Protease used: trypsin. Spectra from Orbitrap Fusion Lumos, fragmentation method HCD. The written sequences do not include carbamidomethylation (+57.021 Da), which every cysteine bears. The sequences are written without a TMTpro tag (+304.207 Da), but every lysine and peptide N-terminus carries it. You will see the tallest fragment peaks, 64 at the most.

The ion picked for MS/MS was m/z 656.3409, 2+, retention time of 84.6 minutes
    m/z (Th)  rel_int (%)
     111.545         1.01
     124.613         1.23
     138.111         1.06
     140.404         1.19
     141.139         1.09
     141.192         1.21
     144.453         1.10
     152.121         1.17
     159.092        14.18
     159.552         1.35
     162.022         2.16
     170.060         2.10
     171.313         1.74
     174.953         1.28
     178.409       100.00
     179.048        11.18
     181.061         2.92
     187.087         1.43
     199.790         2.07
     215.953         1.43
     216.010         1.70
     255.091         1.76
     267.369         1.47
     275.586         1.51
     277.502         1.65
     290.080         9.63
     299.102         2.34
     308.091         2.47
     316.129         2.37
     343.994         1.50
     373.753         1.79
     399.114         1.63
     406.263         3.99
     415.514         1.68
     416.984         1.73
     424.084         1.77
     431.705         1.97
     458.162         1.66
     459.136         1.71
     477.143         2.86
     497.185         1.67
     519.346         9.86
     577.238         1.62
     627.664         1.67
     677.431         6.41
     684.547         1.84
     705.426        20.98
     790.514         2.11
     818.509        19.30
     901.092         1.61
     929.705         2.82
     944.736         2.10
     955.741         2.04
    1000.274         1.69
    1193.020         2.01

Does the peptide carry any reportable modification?
No.

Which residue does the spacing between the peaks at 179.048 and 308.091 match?
Measured gap 129.043 versus residue mass 129.043: a match to glutamate (E).

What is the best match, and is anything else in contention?
TLWIWEC [very strong, 99%]

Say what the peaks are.
159.092 -> Imm-W, 179.048 -> y1, 290.080 -> y2-H2O, 308.091 -> y2, 406.263 -> b1, 519.346 -> b2, 677.431 -> a3, 705.426 -> b3, 790.514 -> a4, 818.509 -> b4

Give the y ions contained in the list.
y1 and y2.

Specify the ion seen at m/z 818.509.
The annotation at m/z 818.509 is b4, which stands for the first 4 residues (TLWI), charge 1+.